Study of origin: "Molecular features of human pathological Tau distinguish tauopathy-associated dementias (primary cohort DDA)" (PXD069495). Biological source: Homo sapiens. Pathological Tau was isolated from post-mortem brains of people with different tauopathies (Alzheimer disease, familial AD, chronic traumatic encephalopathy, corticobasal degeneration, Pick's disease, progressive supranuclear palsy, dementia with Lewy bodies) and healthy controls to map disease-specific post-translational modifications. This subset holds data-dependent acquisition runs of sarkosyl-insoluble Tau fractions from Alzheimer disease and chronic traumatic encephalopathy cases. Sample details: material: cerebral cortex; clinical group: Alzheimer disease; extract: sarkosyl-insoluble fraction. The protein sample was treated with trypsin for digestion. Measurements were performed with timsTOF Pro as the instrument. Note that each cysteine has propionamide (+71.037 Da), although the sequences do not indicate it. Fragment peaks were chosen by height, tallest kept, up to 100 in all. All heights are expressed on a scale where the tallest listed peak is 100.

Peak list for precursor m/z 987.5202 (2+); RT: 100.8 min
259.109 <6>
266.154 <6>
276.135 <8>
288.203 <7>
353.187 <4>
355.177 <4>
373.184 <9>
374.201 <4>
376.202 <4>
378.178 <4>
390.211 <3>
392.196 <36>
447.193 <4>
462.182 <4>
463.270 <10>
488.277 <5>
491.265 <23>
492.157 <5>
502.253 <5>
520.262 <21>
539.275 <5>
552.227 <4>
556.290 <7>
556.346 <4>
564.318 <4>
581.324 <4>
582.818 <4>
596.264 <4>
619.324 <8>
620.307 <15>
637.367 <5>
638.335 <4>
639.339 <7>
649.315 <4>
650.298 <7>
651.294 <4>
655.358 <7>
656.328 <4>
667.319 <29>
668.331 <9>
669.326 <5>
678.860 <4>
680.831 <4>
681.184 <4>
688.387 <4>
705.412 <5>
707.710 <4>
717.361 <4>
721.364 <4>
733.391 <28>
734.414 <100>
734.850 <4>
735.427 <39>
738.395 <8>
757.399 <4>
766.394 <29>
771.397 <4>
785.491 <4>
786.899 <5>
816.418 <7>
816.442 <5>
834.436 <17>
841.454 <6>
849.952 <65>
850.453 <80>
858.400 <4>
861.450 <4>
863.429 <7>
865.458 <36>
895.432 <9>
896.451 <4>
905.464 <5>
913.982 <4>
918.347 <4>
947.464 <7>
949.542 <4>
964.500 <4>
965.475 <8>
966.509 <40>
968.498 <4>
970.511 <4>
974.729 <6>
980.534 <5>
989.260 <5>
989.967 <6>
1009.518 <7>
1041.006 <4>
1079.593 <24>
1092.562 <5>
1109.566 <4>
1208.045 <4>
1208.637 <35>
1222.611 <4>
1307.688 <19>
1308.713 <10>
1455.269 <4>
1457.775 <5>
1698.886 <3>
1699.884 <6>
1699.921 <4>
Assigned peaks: y2 (288.203), y5 (637.367), y6 (734.414), y7 (865.458), y8 (966.509), y9 (1079.593), y10 (1208.637), y11 (1307.688), y14 (1698.886), y14^2 (849.952), y15^2 (913.982), b2 (276.135), b3 (373.184), b4 (520.262), b5 (667.319), b6 (766.394), b7 (895.432), b9 (1109.566), y15-NH3^2 (905.464), b2-NH3 (259.109), b3-H2O (355.177), b5-H2O (649.315), b5-NH3 (650.298), b10-H2O (1222.611), a6 (738.395), internal PFF (392.196), internal PFFV (491.265), internal PFFVE (620.307), internal PFFVEL (733.391), y14^2+i (850.453), y14+i (1699.884)
Match: FQPFFVELTMPYSVIR (99%)
PTMs: none; Chemical formula: C96H140N20O23S; Calculated monoisotopic mass: 1973.0121 Da; Error: +7.0 ppm